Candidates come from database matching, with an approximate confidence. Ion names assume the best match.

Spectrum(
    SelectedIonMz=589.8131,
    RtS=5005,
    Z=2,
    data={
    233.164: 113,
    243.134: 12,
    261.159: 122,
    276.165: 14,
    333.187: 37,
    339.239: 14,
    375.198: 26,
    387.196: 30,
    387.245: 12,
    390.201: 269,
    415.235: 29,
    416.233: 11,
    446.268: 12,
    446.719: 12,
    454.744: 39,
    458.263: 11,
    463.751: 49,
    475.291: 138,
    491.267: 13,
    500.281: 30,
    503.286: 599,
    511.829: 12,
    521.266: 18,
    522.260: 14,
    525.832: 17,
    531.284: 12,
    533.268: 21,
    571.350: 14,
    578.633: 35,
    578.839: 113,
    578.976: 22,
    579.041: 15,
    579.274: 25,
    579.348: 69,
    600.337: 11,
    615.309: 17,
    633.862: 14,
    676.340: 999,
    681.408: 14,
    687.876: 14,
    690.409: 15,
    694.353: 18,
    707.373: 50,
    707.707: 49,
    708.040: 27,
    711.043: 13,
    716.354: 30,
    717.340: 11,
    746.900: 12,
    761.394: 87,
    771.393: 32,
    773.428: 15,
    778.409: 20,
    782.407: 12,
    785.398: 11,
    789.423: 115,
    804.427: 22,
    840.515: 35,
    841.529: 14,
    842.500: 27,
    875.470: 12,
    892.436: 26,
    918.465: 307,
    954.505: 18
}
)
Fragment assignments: 375.198 y3 +AER; 676.340 y6 +PGF; 789.423 y7 +I; 918.465 y8 +E; 533.268 y9++ +F; 261.159 b2 +IF; 390.201 b3 +E; 503.286 b4 +I; 600.337 b5 +P; 804.427 b7 +GF; 875.470 b8 +A; 233.164 a2; 475.291 a4; 243.134 int EI; 415.235 int IPGF
Suggested sequence: IFEIPGFAER
Confidence: 0.99
Alternative assignments: none
Chemical formula: C56H83N13O15
Calculated monoisotopic mass: 1177.6132 Da
Mass error: -1.3 ppm
Intensity explained: 69%
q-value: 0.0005

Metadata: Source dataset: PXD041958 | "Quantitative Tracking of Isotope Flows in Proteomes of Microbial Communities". The peptides result from digestion with trypsin. These are CID spectra acquired on LTQ Orbitrap Velos.